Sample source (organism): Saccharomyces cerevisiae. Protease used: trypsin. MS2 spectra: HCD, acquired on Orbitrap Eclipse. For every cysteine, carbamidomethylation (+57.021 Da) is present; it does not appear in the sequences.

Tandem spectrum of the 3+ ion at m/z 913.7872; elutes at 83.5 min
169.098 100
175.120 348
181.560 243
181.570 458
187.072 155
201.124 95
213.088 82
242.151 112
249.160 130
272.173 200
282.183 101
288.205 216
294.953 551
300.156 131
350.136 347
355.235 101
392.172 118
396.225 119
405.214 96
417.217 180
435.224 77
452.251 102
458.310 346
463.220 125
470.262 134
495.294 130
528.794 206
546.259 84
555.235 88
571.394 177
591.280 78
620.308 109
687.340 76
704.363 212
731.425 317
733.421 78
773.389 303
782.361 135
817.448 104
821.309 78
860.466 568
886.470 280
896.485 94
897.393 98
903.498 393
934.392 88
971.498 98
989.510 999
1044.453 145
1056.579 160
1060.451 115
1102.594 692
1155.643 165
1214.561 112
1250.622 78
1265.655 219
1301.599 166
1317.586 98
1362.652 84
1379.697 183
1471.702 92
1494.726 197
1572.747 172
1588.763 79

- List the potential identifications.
  GEYIQLIDANQDNYLEECLK(ac)IR
Chance of being right: 0.99

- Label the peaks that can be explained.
  175.120 -> y1, 187.072 -> b2, 242.151 -> int IQ, 288.205 -> y2, 300.156 -> int IDA, 350.136 -> b3, 355.235 -> int IQL, 405.214 -> int YIQ, 435.224 -> a4, 458.310 -> y3, 463.220 -> b4, 470.262 -> int QLID, 571.394 -> y4, 591.280 -> b5, 687.340 -> b6-NH3, 704.363 -> b6, 731.425 -> y5, 817.448 -> b7, 860.466 -> y6, 971.498 -> y7-H2O, 989.510 -> y7, 1102.594 -> y8, 1265.655 -> y9, 1379.697 -> y10, 1494.726 -> y11

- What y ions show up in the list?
  y1, y2, y3, y4, y5, y6, y7, y8, y9, y10 and y11.